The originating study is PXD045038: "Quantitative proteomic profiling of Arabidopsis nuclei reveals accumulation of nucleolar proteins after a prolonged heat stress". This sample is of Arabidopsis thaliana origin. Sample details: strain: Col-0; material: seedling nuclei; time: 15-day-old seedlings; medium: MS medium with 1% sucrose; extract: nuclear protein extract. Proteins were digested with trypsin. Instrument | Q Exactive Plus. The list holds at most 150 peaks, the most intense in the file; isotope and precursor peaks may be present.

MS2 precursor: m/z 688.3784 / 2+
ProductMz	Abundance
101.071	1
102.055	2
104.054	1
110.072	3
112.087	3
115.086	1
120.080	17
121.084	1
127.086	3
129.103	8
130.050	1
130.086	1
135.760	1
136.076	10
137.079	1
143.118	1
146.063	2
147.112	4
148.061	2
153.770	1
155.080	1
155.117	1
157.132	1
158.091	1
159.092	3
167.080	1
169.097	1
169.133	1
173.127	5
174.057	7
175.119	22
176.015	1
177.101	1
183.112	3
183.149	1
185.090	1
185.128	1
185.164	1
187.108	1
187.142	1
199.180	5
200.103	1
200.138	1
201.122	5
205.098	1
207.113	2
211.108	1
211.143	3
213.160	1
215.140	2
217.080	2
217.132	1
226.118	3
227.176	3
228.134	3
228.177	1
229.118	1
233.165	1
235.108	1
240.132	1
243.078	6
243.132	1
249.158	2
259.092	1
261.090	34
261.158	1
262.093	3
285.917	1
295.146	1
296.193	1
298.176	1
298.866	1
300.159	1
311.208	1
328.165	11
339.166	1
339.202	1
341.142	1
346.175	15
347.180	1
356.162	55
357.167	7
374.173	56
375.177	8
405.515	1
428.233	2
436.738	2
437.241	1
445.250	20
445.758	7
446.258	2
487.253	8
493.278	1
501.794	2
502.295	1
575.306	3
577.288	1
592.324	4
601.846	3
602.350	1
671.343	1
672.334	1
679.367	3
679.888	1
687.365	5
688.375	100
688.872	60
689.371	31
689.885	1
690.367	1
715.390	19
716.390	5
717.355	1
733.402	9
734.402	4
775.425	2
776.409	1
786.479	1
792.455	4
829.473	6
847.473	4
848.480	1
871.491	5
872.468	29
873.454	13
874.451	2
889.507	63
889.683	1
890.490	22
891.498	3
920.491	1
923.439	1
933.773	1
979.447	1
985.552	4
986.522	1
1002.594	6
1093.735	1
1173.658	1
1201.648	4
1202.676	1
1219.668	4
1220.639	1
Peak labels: 175.119 -> y1 +R, 592.324 -> y5, 792.455 -> y7 +SI, 889.507 -> y8 +P, 445.250 -> y8^2+, 1002.594 -> y9 +I, 501.794 -> y9^2+, 1202.676 -> y11 +SL, 601.846 -> y11^2+, 174.057 -> b1 +[+42.0106]-M, 261.090 -> b2 +S, 374.173 -> b3 +L, 487.253 -> b4 +I, 671.343 -> b6 +PS, 1201.648 -> b11, 158.091 -> y1-NH3, 428.233 -> y4-NH3, 575.306 -> y5-NH3, 775.425 -> y7-NH3, 871.491 -> y8-H2O, 872.468 -> y8-NH3, 436.738 -> y8-NH3^2+, 985.552 -> y9-NH3, 493.278 -> y9-NH3^2+, 243.078 -> b2-H2O, 356.162 -> b3-H2O, 146.063 -> a1, 346.175 -> a3, 679.367 -> parent-H2O^2+, 688.375 -> parent^2+, 167.080 -> internal PS-H2O, 173.127 -> internal SL-CO, 177.101 -> internal FG-CO, 183.112 -> internal SL-H2O, 183.149 -> internal IP-CO, 185.090 -> internal PS, 199.180 -> internal LI-CO, 201.122 -> internal SL, 205.098 -> internal FG, 211.143 -> internal IP, 227.176 -> internal LI, 233.165 -> internal IF-CO, 261.158 -> internal IF, 298.176 -> internal IPS, 104.054 -> immonium M, 112.087 -> immonium R-NH3, 120.080 -> immonium F, 121.084 -> immonium F iso1, 262.093 -> b2 iso1, 347.180 -> a3 iso1, 357.167 -> b3-H2O iso1, 375.177 -> b3 iso1, 437.241 -> y8-NH3^2+ iso1, 502.295 -> y9^2+ iso1, 602.350 -> y11^2+ iso1, 688.872 -> parent^2+ iso1, 689.371 -> parent^2+ iso2
Ranked matches:
  [+42.0106]-MSLIPSIFGGRR | 99%
Molecular formula: C61H102N18O16S | Monoisotopic mass: 1374.7442 Da | Share of listed intensity explained: 74% | Backbone bonds with an ion: 8 of 11 | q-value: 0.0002 | Residues whose order the peaks leave open: F8-R11